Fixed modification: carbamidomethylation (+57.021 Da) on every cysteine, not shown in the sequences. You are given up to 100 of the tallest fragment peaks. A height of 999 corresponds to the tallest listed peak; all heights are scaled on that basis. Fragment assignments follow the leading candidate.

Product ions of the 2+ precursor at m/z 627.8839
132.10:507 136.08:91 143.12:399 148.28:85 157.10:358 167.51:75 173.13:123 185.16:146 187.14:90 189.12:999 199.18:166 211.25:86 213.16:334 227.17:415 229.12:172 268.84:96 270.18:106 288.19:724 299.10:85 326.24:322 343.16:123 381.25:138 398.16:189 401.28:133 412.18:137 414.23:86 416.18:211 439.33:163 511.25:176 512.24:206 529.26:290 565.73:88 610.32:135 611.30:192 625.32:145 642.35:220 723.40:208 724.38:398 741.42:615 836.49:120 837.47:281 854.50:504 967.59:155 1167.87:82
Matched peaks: 132.10: y1 +L, 189.12: y2 +G, 288.19: y3 +V, 401.28: y4 +I, 229.12: b2 +ID, 343.16: b3 +N, 529.26: b5 +SV, 642.35: b6 +L, 741.42: b7 +V, 854.50: b8 +L, 967.59: b9 +I, 270.18: y3-H2O, 412.18: b4-H2O, 511.25: b5-H2O, 512.24: b5-NH3, 625.32: b6-NH3, 723.40: b7-H2O, 724.38: b7-NH3, 836.49: b8-H2O, 837.47: b8-NH3, 157.10: VG internal, 185.16: VL-CO internal, 199.18: LI-CO internal, 213.16: VL internal, 227.17: LI internal, 326.24: LVL internal, 414.23: NSVL internal, 416.18: DNSV internal, 439.33: LVLI internal
Candidates:
#1 IDNSVLVLIVGL (prob. 99%)
PTMs: none | Chemical formula: C58H103N13O17 | Theoretical neutral mass: 1253.7595 Da | Share of listed intensity explained: 81% | Backbone bonds with an ion: 9 of 11 | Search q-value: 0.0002 | Termini: one end was not made by the enzyme | Residues whose order the peaks leave open: I1-D2, S4-V5

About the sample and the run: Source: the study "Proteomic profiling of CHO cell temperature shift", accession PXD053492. Organism: Cricetulus griseus. Sample details: strain: CHO-K1 (monoclonal antibody producing); material: cells; medium: SFM-II; treatment: 37 °C (no shift). The digesting enzyme was trypsin. Data were collected with HCD fragmentation on Orbitrap Eclipse.